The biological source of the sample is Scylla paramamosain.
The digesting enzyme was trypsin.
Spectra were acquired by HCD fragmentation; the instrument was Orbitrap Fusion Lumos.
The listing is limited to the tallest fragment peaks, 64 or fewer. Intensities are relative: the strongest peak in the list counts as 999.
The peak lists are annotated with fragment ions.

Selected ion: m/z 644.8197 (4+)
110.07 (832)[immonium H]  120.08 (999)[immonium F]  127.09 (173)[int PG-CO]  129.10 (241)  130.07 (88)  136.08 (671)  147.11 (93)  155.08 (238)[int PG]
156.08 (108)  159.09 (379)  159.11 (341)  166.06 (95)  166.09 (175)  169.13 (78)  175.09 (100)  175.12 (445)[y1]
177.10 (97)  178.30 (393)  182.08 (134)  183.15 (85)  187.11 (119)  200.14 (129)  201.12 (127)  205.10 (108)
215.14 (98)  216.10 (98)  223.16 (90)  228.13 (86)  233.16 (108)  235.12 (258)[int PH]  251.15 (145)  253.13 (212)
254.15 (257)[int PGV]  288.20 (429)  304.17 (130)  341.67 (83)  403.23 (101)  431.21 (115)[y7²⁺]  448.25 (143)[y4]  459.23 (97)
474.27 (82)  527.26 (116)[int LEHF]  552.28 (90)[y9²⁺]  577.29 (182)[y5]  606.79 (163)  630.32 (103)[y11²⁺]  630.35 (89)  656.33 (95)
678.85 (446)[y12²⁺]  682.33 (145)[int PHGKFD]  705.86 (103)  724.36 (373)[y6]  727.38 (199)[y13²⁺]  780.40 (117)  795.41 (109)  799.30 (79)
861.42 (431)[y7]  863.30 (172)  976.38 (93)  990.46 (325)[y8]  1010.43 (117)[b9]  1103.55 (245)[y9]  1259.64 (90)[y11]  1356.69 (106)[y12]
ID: [Formyl]-QGDPHGKFDLPPGVLEHFETATR 0.75